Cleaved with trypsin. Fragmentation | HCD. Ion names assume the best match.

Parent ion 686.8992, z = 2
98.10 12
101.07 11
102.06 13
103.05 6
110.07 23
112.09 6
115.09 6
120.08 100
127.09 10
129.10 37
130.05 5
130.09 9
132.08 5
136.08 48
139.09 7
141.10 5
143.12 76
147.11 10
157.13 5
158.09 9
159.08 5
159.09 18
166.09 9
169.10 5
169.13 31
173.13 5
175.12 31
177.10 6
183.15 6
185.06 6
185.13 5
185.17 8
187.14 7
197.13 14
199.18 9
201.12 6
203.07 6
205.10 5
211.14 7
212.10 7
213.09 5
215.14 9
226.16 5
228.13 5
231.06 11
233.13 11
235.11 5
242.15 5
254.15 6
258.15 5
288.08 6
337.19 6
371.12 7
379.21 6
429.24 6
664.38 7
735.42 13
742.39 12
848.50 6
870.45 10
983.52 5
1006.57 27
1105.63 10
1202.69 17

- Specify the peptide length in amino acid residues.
  A total of 12 residues.

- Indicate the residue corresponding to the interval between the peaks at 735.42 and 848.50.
  Between the peaks lies a gap of 113.08, matching leucine or isoleucine (L/I), for which the residue mass is 113.08.

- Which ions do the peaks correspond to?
  112.09 -> Imm-R-NH3, 136.08 -> Imm-Y, 143.12 -> a1, 158.09 -> y1-NH3, 175.12 -> y1, 254.15 -> PVG internal, 258.15 -> VGT internal, 664.38 -> y5, 735.42 -> y6, 848.50 -> y7, 1006.57 -> y9, 1105.63 -> y10, 1202.69 -> y11

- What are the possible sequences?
  [+57.0215]-LPVGTIAYLVNR
Conf.: 90%

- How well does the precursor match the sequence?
  Theory gives m/z 686.9010; the error is then -2.6 ppm.